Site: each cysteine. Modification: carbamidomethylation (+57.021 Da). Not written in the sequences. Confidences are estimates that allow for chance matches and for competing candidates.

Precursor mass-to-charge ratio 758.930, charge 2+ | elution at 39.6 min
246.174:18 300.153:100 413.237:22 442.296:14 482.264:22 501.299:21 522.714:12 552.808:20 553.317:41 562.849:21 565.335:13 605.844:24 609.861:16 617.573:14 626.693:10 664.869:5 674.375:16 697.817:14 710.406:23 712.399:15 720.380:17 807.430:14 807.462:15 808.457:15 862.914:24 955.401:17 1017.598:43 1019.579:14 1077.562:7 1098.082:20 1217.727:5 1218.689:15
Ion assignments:
* 442.296 = y4
* 1017.598 = y9
* 552.808 = y10²⁺ +S
* 1217.727 = y11 +I
* 300.153 = b3 +AVQ[Deamidated]
* 413.237 = b4 +I
* 710.406 = b7 +SPL
* 807.462 = b8 +P
* 664.869 = y12-H2O²⁺
* 482.264 = b5-H2O
Putative peptide: AVQ[Deamidated]ISPLPHMPVVK, 0.75 or anything else, 0.25
Precursor neutral mass: 1515.845 Da

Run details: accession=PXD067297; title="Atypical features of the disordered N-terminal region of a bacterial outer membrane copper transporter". The material is from Caulobacter vibrioides NA1000. Conditions of this sample: strain: NA1000; medium: PYE. Proteins were digested with trypsin. Spectra were acquired on timsTOF Pro.